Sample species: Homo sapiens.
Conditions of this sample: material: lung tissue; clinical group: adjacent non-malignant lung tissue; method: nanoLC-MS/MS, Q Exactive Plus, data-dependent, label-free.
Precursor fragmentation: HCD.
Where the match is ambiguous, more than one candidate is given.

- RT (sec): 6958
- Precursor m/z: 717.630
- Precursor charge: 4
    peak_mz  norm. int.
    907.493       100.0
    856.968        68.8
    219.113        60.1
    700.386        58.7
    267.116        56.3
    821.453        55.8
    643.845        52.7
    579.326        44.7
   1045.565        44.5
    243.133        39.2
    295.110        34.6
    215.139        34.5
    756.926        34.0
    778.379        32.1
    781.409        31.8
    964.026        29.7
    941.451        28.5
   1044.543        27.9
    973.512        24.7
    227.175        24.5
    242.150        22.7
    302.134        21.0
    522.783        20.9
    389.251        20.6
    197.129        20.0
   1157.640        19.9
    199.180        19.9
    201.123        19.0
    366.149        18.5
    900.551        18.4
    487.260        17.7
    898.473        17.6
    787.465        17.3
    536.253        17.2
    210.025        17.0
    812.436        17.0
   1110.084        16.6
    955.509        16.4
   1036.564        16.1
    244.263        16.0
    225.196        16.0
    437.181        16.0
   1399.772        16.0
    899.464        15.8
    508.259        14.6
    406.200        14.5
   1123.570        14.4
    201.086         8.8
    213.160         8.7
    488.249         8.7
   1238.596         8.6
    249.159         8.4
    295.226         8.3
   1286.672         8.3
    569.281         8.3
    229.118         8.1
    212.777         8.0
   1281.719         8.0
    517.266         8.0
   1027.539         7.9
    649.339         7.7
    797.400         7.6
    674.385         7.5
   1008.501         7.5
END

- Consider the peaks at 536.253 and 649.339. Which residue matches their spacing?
  Difference 113.086, in line with leucine or isoleucine (L/I) (residue mass 113.084).

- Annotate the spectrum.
  197.129 [int. LT-H2O], 199.180 [int. IL-CO], 201.086 [int. AE], 213.160 [int. VL], 215.139 [int. LT], 227.175 [int. IL], 242.150 [int. AAV], 243.133 [int. LE], 267.116 [a2], 295.110 [b2], 302.134 [int. TAE], 366.149 [b3], 389.251 [y3], 406.200 [int. LEY], 437.181 [b4], 487.260 [y9²⁺], 508.259 [a5], 522.783 [y10²⁺], 536.253 [b5], 579.326 [y11²⁺], 643.845 [y12²⁺], 649.339 [b6], 700.386 [y13²⁺], 756.926 [y14²⁺], 778.379 [b7], 812.436 [y15-H2O²⁺], 821.453 [y15²⁺], 856.968 [y16²⁺], 898.473 [y8-H2O], 899.464 [y8-NH3], 907.493 [y17²⁺], 941.451 [b8], 955.509 [y9-H2O], 964.026 [y18²⁺], 973.512 [y9], 1027.539 [y10-NH3], 1036.564 [y19-H2O²⁺], 1044.543 [y10], 1045.565 [y19²⁺], 1110.084 [y20²⁺], 1157.640 [y11], 1286.672 [y12], 1399.772 [y13]

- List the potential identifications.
  YMAAVLEYLTAEILELAGNAARDNKK, 99%

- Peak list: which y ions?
  y3, y9, y10, y11, y12, y13, y14, y15, y16, y17, y18, y19 and y20.

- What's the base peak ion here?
  m/z: 907.493 | Ion: y17²⁺ | Description: the last 17 residues (TAEILELAGNAARDNKK), charge 2+